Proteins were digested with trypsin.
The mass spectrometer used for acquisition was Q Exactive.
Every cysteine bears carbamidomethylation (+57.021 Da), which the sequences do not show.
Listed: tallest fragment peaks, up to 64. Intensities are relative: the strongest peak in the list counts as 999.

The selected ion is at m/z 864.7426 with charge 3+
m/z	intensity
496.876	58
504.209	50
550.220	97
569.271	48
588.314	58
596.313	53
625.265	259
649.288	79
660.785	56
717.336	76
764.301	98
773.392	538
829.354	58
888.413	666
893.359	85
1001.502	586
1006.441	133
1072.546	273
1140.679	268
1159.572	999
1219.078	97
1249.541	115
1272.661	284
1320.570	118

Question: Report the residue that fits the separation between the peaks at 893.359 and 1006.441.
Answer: The distance between the peaks is 113.082, which fits the residue mass of leucine or isoleucine (L/I), 113.084.

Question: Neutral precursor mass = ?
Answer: Result 2591.206 Da; calc: (m/z − 1.00728) × 3.

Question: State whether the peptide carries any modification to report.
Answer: Modified: yes (oxidation on M3).

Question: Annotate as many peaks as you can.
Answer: 588.31: y5 | 773.39: y7 | 888.41: y8 | 1001.50: y9 | 1072.55: y10 | 1159.57: y11 | 1272.66: y12 | 550.22: b5 | 649.29: b6 | 893.36: b8 | 1006.44: b9 | 1249.54: b11 | 1320.57: b12 | 829.35: b8-CH4SO

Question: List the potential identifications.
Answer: VTM(+15.99)SDVDELNEAISALDGQNLEGR 99%

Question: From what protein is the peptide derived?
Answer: 31 kDa ribonucleoprotein, chloroplastic (CP31A, Q04836), residues 290 to 313 (not unique: other genes encoding it, 3).

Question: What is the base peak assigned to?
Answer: At m/z 1159.572 the ion is y11, which denotes the last 11 residues (SALDGQNLEGR), charge 1+.